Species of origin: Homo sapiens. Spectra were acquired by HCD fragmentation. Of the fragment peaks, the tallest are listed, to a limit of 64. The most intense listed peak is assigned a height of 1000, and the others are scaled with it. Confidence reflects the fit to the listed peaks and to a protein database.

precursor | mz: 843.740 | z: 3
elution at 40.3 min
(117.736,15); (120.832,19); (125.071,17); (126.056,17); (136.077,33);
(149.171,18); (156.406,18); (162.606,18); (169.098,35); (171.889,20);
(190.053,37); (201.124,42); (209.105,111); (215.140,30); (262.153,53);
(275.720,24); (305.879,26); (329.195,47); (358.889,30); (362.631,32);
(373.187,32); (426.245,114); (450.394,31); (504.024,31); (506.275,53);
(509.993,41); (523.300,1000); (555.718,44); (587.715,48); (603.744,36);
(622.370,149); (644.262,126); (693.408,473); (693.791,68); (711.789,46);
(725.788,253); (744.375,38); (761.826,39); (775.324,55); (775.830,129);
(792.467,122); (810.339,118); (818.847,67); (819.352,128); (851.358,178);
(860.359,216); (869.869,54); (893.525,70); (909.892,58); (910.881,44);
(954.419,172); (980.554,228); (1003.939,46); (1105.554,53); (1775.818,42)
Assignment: [+42.0106]-M[+15.9949]MSDENHRDIYVSTVAVPPPGR (prob. 70%) / [+42.0106]-MM[+15.9949]SDENHRDIYVSTVAVPPPGR (prob. 25%)
Protein: DDB1- and CUL4-associated factor 15 (DCAF15, Q66K64) | Protein's organism: Homo sapiens | Measured neutral mass: 2528.198 Da
Ions assigned for the first candidate:
y3: 329.195
y4: 426.245
y5: 523.300
y5++: 262.153
y6: 622.370
y7: 693.408
y8: 792.467
y9: 893.525
y10: 980.554
b1: 190.053
b9++: 587.715
b10++: 644.262
b11++: 725.788
b12++: 775.324
b13++: 818.847
b16++: 954.419
b17++: 1003.939
y5-NH3: 506.275
b13-NH3++: 810.339
b14-H2O++: 860.359
b15-H2O++: 909.892
int TV: 201.124
immonium Y: 136.077
b13++ 13C: 819.352